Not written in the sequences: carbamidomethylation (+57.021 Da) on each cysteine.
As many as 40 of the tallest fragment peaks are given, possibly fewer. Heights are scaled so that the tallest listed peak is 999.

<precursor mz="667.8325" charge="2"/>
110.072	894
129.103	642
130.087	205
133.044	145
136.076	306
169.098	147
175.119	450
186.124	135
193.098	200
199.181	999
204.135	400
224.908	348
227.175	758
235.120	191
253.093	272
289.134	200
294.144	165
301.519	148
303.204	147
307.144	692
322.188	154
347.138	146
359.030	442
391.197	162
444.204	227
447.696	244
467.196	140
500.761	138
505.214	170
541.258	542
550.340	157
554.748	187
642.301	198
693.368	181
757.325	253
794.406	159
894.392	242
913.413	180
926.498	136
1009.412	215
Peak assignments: 307.144 y2 +CK, 444.204 y3 +H, 541.258 y4 +P, 642.301 y5 +T, 757.325 y6 +N(+0.98), 894.392 y7 +H, 447.696 y7^2+, 1009.412 y8 +D, 505.214 y8^2+, 554.748 y9^2+ +V, 227.175 b2 +LL, 693.368 b6, 794.406 b7 +T, 129.103 y1-18, 130.087 y1-17, 289.134 y2-18, 199.181 a2, 235.120 int. PH, 253.093 int. DH, 110.072 imm H, 133.044 imm C(cam)
First choice: LLVDHN(+0.98)TPHCK 99%
Precursor mass error: +4.2 ppm; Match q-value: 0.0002; Measured neutral mass: 1333.650 Da; Order not fixed by the main ion series: C10-K11

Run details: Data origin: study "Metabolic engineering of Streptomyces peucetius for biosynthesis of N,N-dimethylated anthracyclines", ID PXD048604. The biological source of the sample is Streptomyces peucetius subsp. caesius. Peptides were produced with trypsin as the protease. Recorded with HCD fragmentation (instrument: Q Exactive HF).